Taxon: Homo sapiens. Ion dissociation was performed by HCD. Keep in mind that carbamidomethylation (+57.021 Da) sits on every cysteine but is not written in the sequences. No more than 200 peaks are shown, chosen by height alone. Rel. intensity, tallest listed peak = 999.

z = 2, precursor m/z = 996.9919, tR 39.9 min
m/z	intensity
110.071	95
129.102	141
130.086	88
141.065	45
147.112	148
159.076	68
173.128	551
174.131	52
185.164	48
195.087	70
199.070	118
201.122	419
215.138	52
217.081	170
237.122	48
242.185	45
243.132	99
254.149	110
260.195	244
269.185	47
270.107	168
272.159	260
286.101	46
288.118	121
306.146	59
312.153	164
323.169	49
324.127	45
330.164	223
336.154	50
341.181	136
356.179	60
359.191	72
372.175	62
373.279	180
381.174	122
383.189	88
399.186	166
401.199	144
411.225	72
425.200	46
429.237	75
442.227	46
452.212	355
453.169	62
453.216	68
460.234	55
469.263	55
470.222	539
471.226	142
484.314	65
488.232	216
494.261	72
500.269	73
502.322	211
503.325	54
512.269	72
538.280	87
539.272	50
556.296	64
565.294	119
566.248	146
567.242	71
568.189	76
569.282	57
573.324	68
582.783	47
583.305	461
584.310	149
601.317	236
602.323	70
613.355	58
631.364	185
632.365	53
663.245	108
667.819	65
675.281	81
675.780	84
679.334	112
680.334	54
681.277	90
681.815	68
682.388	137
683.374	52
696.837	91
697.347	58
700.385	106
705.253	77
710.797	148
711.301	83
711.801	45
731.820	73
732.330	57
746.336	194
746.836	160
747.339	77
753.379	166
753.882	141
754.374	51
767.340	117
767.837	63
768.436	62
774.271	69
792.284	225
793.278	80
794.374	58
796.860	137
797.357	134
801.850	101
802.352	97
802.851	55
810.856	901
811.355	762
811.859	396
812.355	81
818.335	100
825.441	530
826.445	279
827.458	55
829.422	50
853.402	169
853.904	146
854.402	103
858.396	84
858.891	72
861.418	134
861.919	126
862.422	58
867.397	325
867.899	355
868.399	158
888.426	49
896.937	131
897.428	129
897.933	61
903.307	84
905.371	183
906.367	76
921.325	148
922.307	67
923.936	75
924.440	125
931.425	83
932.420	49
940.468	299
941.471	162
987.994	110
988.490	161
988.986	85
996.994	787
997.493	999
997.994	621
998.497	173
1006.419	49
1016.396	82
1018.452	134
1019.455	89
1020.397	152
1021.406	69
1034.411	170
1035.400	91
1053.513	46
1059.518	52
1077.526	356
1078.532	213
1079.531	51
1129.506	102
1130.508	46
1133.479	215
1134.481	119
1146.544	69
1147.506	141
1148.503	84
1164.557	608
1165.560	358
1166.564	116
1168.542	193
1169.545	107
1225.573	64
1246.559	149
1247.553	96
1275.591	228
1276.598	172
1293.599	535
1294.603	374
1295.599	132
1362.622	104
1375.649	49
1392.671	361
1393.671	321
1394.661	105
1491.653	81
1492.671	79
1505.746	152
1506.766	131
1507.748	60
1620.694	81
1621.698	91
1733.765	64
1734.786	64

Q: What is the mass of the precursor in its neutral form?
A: Multiplying (m/z − 1.00728) by 2 gives a neutral mass of 1991.969 Da.

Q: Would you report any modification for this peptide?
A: Negative.

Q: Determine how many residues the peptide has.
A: The peptide is 18 residues long.

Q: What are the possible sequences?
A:
#1 SLASELVESHDGHEEIIK: near certain, 99%

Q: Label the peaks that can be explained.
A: 110.07: imm(H) | 129.10: y1-H2O | 130.09: y1-NH3 | 141.07: int. AS-H2O | 147.11: y1 | 159.08: int. AS | 173.13: a2 | 174.13: a2 M+1 | 195.09: int. GH | 199.07: int. SE-H2O | 201.12: b2 | 215.14: int. EL-CO | 217.08: int. SE | 242.19: y2-H2O | 243.13: int. EL | 254.15: b3-H2O | 260.20: y2 | 270.11: int. ASE-H2O | 272.16: b3 | 288.12: int. ASE | 312.15: int. SEL-H2O | 324.13: int. GHE | 330.16: int. SEL | 341.18: b4-H2O | 359.19: b4 | 372.18: int. EEI | 373.28: y3 | 401.20: int. LASE | 453.17: int. GHEE | 460.23: a5 | 470.22: b5-H2O | 471.23: b5-H2O M+1 | 484.31: y4-H2O | 488.23: b5 | 502.32: y4 | 503.33: y4 M+1 | 539.27: y9^2+ | 573.32: a6 | 582.78: y10^2+ | 583.31: b6-H2O | 584.31: b6-H2O M+1 | 601.32: b6 | 602.32: b6 M+1 | 613.36: y5-H2O | 631.36: y5 | 632.37: y5 M+1 | 681.82: b13^2+ | 696.84: y12^2+ | 700.39: b7 | 746.34: b14^2+ | 746.84: b14^2+ M+1 | 747.34: b14^2+ M+2 | 753.38: y13^2+ | 753.88: y13^2+ M+1 | 801.85: b15-H2O^2+ | 802.35: b15-H2O^2+ M+1 | 802.85: b15-H2O^2+ M+2 | 810.86: b15^2+ | 811.36: b15^2+ M+1 | 811.86: b15^2+ M+2 | 812.36: b15^2+ M+3 | 825.44: y7 | 826.45: y7 M+1 | 829.42: b8 | 858.40: b16-H2O^2+ | 858.89: b16-H2O^2+ M+1 | 861.42: y15^2+ | 861.92: y15^2+ M+1 | 862.42: y15^2+ M+2 | 867.40: b16^2+ | 867.90: b16^2+ M+1 | 868.40: b16^2+ M+2 | 888.43: y16-NH3^2+ | 896.94: y16^2+ | 923.94: b17^2+ | 924.44: b17^2+ M+1 | 940.47: y8 | 941.47: y8 M+1 | 987.99: parent-H2O^2+ | 988.49: parent-H2O^2+ M+1 | 988.99: parent-H2O^2+ M+2 | 996.99: parent^2+ | 997.49: parent^2+ M+1 | 997.99: parent^2+ M+2 | 998.50: parent^2+ M+3 | 1053.51: b10 | 1059.52: y9-H2O | 1077.53: y9 | 1078.53: y9 M+1 | 1079.53: y9 M+2 | 1146.54: y10-H2O | 1164.56: y10 | 1165.56: y10 M+1 | 1166.56: y10 M+2 | 1168.54: b11 | 1169.55: b11 M+1 | 1225.57: b12 | 1275.59: y11-H2O | 1276.60: y11-H2O M+1 | 1293.60: y11 | 1294.60: y11 M+1 | 1295.60: y11 M+2 | 1362.62: b13 | 1375.65: y12-NH3 | 1392.67: y12 | 1393.67: y12 M+1 | 1491.65: b14 | 1505.75: y13 | 1620.69: b15 | 1621.70: b15 M+1

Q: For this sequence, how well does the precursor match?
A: The mass error is -5.4 ppm, as the calculated m/z is 996.9973.

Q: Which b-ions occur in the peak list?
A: b2, b3, b4, b5, b6, b7, b8, b10, b11, b12, b13, b14, b15, b16 and b17.